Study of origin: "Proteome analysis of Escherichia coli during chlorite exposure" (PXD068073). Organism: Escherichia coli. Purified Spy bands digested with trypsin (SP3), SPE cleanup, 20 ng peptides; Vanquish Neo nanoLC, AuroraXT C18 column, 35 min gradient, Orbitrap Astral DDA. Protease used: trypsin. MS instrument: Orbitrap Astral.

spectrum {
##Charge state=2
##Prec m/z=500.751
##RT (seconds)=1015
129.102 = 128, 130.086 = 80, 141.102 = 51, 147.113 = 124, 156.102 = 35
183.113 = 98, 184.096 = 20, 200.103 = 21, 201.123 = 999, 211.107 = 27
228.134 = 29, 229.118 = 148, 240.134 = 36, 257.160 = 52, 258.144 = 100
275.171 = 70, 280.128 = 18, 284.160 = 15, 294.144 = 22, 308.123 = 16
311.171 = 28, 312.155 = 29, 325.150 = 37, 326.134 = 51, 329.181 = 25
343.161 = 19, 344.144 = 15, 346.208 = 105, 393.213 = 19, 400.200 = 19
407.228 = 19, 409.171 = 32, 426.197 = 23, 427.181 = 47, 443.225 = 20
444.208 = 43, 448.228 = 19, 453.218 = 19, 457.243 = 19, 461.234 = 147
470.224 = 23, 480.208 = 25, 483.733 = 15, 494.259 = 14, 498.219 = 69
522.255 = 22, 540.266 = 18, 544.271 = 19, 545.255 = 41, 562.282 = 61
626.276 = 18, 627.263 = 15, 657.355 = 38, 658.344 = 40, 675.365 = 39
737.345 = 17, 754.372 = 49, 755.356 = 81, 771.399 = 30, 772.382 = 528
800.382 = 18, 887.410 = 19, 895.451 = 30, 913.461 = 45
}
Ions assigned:
147.113	y1 +K
275.171	y2 +Q
346.208	y3 +A
461.234	y4 +D
562.282	y5 +T
675.365	y6 +L
772.382	y7 +N[Ammonia-loss]
229.118	b2 +DL
326.134	b3 +N[Ammonia-loss]
540.266	b5 +LT
129.102	y1-H2O
130.086	y1-NH3
257.160	y2-H2O
258.144	y2-NH3
329.181	y3-NH3
443.225	y4-H2O
444.208	y4-NH3
544.271	y5-H2O
545.255	y5-NH3
657.355	y6-H2O
658.344	y6-NH3
754.372	y7-H2O
755.356	y7-NH3
211.107	b2-H2O
308.123	b3-H2O
522.255	b5-H2O
201.123	a2
200.103	int AQ
294.144	int N[Ammonia-loss]LT-H2O
312.155	int N[Ammonia-loss]LT
427.181	int N[Ammonia-loss]LTD
Match: DLN[Ammonia-loss]LTDAQK (prob. 75%); or none of these (prob. 25%)